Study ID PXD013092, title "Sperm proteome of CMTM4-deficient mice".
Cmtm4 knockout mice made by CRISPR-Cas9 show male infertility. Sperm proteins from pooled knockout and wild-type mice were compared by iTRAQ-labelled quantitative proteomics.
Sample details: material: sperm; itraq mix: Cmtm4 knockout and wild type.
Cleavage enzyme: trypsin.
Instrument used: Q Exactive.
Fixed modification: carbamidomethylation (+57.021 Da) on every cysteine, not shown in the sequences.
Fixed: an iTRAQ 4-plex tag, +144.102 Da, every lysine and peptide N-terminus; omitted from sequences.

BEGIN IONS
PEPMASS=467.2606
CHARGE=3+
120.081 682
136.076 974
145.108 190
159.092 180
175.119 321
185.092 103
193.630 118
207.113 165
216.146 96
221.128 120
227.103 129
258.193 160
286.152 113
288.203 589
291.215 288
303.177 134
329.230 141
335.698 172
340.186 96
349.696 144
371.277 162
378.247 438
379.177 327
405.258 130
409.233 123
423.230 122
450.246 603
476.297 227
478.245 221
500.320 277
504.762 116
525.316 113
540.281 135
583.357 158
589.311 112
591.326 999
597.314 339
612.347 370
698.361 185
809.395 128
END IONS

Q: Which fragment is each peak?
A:
y(1): 175.119
y(2): 303.177
y(3): 450.246
y(4): 597.314
y(5): 698.361
b(1): 258.193
b(2): 371.277
b(3): 500.320
y(2)-NH3: 286.152
b(4)-H2O: 583.357
immonium F: 120.081
intact tag: 145.108

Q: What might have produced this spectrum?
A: ILETTTFFQR - 99%

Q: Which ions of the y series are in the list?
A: y1, y2, y3, y4 and y5.